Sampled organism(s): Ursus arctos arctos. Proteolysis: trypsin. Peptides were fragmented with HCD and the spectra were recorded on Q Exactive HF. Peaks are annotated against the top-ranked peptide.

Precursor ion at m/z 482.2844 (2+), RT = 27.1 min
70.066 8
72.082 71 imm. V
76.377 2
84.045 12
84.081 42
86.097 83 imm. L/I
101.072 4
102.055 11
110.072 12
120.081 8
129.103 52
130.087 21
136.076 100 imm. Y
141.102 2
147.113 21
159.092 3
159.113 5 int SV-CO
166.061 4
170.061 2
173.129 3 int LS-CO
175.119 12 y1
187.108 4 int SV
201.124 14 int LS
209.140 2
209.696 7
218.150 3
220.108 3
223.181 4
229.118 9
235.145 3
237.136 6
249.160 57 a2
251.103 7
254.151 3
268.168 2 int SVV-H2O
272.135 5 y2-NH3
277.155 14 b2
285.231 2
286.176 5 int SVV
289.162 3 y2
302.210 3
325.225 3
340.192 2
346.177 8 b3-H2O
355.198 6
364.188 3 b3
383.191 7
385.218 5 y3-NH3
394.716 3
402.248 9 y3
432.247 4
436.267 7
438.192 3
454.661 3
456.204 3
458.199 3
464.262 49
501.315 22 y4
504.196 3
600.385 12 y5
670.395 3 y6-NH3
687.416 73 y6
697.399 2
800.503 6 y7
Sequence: YLSVVLNR
Match confidence: confident, 99%
Formula: C44H74N12O12 | Monoisotopic mass: 962.5549 Da | Precursor mass error: -0.7 ppm | Matched intensity: 59% | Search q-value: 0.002 | Cleavage: one end was not made by the enzyme | Order not fixed by the main ion series: none